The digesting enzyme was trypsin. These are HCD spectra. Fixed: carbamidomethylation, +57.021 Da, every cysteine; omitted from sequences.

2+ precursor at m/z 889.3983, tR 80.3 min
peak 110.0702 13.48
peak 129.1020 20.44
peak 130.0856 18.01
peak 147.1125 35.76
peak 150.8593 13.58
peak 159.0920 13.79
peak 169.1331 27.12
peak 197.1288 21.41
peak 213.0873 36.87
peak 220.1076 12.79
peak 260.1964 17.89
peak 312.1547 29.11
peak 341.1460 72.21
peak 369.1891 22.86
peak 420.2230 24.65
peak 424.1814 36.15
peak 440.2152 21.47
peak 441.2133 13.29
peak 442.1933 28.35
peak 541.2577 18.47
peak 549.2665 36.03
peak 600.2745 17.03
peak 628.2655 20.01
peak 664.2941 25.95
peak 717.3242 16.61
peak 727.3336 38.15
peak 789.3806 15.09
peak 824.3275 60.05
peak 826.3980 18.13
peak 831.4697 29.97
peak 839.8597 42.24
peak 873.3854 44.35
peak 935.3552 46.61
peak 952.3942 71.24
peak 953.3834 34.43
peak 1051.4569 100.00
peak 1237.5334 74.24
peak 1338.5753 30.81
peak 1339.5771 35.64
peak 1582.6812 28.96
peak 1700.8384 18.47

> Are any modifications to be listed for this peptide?
Nope.

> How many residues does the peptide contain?
The peptide is 14 residues long.

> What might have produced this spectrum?
* VPDQTWVQCDECLK, probability 99%

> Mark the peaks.
147.1125  y(1)
260.1964  y(2)
420.2230  y(3)
549.2665  y(4)
664.2941  y(5)
824.3275  y(6)
952.3942  y(7)
1051.4569  y(8)
1237.5334  y(9)
1338.5753  y(10)
839.8597  y(13)(2+)
197.1288  b(2)
312.1547  b(3)
440.2152  b(4)
541.2577  b(5)
727.3336  b(6)
826.3980  b(7)
129.1020  y(1)-H2O
130.0856  y(1)-NH3
935.3552  y(7)-NH3
169.1331  a(2)
213.0873  int. PD
341.1460  int. PDQ
442.1933  int. PDQT
159.0920  W immonium
1339.5771  y(10) isotope

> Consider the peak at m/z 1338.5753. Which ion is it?
You are looking at y(10) at m/z 1338.5753, which corresponds to the last 10 residues (TWVQCDECLK), charge 1+.

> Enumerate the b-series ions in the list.
b2, b3, b4, b5, b6 and b7.

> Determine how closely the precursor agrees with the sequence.
Expected m/z 889.3978; deviation +0.5 ppm.